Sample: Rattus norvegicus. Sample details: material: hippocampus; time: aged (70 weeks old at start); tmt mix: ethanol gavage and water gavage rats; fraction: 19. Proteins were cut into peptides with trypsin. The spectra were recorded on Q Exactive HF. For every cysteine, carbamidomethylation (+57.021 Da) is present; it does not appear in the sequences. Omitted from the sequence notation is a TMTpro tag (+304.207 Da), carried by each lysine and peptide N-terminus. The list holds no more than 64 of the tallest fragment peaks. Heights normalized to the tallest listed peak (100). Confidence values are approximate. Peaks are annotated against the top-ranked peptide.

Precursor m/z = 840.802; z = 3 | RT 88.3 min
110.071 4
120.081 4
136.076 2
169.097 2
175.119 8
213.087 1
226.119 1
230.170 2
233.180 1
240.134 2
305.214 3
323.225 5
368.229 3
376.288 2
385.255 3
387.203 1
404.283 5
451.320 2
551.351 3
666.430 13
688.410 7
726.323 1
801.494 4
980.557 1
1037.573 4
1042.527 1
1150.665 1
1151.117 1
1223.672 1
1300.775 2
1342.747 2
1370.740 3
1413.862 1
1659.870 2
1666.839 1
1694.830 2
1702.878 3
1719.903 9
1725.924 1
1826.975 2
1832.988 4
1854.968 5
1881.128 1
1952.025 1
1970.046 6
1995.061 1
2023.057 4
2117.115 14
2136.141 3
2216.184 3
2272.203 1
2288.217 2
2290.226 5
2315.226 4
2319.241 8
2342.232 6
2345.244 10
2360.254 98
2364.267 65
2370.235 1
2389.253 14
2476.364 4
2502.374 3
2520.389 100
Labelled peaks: none
Putative peptide: not identified